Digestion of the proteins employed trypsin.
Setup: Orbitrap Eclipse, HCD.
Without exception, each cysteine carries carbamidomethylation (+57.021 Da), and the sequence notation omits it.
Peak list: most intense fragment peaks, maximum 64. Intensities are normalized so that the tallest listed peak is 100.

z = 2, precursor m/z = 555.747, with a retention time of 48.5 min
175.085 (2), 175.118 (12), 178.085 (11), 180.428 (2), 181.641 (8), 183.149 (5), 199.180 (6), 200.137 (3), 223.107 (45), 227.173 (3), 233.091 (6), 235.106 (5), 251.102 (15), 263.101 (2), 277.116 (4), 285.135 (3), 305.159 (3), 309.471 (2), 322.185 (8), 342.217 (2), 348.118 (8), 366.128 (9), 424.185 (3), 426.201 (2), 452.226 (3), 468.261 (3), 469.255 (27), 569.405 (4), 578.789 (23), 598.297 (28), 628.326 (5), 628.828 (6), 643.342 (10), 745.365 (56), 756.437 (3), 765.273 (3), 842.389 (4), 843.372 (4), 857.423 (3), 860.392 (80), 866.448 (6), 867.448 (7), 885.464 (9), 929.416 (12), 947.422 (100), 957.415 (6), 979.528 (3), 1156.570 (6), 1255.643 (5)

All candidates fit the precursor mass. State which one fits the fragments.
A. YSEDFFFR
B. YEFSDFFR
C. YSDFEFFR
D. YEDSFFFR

Chosen: C (YSDFEFFR). Matching the b and y ions to the spectrum gives 6 for A, 4 for B, 9 for C and 4 for D.

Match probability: 99%
Ion assignments:
175.118  y1
223.107  a2
233.091  b2-H2O
235.106  internal-DF-CO
251.102  b2
263.101  internal-DF
277.116  internal-FE
305.159  y2-NH3
322.185  y2
348.118  b3-H2O
366.128  b3
424.185  internal-FEF
452.226  y3-NH3
469.255  y3
598.297  y4
745.365  y5
843.372  y6-NH3
860.392  y6
929.416  y7-H2O
947.422  y7